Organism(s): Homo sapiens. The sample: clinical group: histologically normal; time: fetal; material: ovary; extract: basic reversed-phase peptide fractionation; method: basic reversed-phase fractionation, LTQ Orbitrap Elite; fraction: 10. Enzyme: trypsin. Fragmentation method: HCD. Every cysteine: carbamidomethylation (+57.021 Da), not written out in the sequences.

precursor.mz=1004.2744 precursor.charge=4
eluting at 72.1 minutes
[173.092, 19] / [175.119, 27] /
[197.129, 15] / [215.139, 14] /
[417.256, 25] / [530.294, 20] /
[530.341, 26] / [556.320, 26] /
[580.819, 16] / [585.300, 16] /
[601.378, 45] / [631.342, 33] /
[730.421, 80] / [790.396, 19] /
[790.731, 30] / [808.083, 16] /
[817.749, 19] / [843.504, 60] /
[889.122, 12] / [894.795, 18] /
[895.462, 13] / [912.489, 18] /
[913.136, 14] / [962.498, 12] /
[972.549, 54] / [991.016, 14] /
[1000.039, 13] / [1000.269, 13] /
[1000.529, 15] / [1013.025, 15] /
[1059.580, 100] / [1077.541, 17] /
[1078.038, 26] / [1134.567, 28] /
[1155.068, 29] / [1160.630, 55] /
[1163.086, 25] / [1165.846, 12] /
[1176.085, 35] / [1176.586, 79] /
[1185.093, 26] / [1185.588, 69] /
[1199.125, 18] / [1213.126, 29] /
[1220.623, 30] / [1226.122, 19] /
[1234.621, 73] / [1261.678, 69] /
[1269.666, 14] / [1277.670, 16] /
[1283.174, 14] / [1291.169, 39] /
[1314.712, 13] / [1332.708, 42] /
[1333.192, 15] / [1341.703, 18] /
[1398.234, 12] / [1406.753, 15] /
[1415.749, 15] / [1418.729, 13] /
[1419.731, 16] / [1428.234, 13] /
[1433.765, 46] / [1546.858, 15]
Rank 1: (carb)-KRLDQVEQELNELRETEGGTVLTATTSELEAINKR
Est. probability: 0.99
Elemental formula: C167H285N51O63
Calculated monoisotopic mass: 4013.0665 Da
Mass error: +0.5 ppm
Taxon: Homo sapiens
Precursor neutral mass: 4013.068 Da
Residues whose order the peaks leave open: K1-D4, Q5-E7, Q8-E9, L10-E15, N33-K34
Marked peaks:
mz,ion
173.092,int(TA)
175.119,y1+
197.129,int(LT-H2O)
215.139,int(LT)
417.256,y3+
530.294,y9++
530.341,y4+
556.320,b4+
580.819,y10++
585.300,b9++
601.378,y5+
631.342,y11++
730.421,y6+
790.396,b20+++
790.731,b20+++ iso1
843.504,y7+
894.795,b23+++
895.462,b7-NH3+
912.489,b7+
962.498,b15++
972.549,y8+
1013.025,b16++
1059.580,y9+
1077.541,b17++
1078.038,b17++ iso1
1134.567,b19++
1160.630,y10+
1176.085,b20-H2O++
1176.586,b20-NH3++
1185.093,b20++
1185.588,b20++ iso1
1226.122,b21-NH3++
1234.621,b21++
1261.678,y11+
1291.169,b22++
1314.712,y12-H2O+
1332.708,y12+
1341.703,b23++
1415.749,y13-H2O+
1418.729,b25-H2O++
1433.765,y13+
1546.858,y14+